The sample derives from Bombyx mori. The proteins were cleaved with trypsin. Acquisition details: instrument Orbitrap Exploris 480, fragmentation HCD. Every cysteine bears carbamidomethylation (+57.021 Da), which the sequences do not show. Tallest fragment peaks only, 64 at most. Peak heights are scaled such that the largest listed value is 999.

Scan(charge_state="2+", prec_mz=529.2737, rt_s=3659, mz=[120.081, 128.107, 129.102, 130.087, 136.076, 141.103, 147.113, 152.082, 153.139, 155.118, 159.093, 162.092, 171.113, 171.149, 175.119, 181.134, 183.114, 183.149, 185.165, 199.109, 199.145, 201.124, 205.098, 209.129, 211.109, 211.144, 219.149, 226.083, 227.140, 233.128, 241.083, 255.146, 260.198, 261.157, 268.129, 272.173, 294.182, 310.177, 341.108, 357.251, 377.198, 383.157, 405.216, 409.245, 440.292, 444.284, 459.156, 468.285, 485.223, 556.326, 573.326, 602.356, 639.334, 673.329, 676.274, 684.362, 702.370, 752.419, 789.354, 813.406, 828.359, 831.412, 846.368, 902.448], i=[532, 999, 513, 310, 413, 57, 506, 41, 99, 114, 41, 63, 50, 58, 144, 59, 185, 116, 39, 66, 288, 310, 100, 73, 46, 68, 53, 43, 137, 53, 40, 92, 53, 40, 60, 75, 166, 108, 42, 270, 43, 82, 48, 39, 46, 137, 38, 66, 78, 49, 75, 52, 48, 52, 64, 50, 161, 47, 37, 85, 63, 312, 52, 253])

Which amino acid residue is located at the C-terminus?
K, lysine.

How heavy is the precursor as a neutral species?
The m/z less the proton mass (1.00728), all multiplied by 2, is 1056.533 Da.

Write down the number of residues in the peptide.
9 amino acid residues.

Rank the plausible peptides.
- [Acetyl]-LAEEESPIK | 0.85

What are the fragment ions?
y1 147.113
y2 260.198
y3 357.251
y4 444.284
y5 573.326
y6 702.370
y7 831.412
y8 902.448
b2 227.140
b4 485.223
y1-H2O 129.102
y1-NH3 130.087
y6-H2O 684.362
y7-H2O 813.406
b2-H2O 209.129
a1 128.107
a2 199.145
internal PI-CO 183.149
internal PI 211.144

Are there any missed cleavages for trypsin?
The peptide contains none.

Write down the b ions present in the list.
b2 and b4.